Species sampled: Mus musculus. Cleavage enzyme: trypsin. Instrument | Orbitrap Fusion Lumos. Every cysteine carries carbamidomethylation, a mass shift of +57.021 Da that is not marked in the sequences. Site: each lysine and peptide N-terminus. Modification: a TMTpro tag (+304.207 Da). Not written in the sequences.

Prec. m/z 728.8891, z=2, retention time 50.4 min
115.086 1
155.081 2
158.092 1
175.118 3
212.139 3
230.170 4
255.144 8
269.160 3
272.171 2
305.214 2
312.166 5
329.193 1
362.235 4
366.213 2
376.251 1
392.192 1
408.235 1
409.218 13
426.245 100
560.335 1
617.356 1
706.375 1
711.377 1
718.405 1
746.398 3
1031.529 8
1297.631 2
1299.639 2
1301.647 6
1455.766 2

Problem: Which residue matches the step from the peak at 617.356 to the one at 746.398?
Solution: The observed gap, 129.042, agrees with the residue mass of glutamate (E), 129.043.

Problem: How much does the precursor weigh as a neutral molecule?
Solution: Neutral mass = 2 × (m/z − 1.00728) = 1455.764 Da.

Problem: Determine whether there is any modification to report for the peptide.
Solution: No, none.

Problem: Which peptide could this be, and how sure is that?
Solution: GPTGELGDPGPR
Confidence: 99%

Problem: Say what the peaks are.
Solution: internal-PG at 155.081, y(1)-17 at 158.092, y(1) at 175.118, y(2)-17 at 255.144, y(2) at 272.171, whole tag at 305.214, y(3)-17 at 312.166, y(3) at 329.193, b(1) at 362.235, y(4)-18 at 408.235, y(4)-17 at 409.218, y(4) at 426.245, b(3) at 560.335, b(4) at 617.356, y(7) at 711.377, a(5) at 718.405, b(5) at 746.398, b(8) at 1031.529